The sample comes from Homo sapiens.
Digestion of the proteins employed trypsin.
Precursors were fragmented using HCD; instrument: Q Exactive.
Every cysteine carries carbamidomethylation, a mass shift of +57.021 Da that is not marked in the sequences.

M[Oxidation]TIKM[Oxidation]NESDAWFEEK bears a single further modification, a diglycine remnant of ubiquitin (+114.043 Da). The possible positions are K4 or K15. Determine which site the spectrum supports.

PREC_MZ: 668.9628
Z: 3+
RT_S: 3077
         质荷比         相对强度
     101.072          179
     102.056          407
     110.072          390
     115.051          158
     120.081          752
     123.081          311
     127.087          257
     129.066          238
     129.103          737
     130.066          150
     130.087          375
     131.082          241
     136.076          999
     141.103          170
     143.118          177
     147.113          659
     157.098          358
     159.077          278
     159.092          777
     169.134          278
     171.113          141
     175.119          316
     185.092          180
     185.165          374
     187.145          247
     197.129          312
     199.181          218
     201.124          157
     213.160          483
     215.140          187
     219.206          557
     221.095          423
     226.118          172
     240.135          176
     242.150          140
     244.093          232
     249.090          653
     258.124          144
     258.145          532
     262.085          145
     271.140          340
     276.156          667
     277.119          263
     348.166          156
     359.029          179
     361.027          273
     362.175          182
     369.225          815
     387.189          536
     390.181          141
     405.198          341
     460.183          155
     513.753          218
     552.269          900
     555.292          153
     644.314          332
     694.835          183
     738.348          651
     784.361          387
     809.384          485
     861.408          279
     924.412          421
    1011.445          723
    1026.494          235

The answer is K4, corresponding to M[Oxidation]TIK[GG]M[Oxidation]NESDAWFEEK. Fits K4, not K15: y2 at 276.156, y4 at 552.269 and y8 at 1011.445.

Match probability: 99%
Labelled peaks:
ion	m/z
y4	552.269
immonium W	159.092
immonium F	120.081
y1-H2O	129.103
y8	1011.445
y2	276.156
y1	147.113
b2	249.090
y5	738.348
y3-H2O	387.189
y2-H2O	258.145
y6	809.384
a2	221.095
y7	924.412
immonium E	102.056
y1-NH3	130.087
y3	405.198
int(TI-H2O)	197.129
int(FE)	277.119
int(TI-CO)	187.145
int(NE)	244.093
int(TI)	215.140
b3	362.175
b2-CH4SO	185.092
int(SDAW)	460.183
int(M[Oxidation]N)	262.085
int(AW)	258.124
int(K[GG]M[Oxidation])	390.181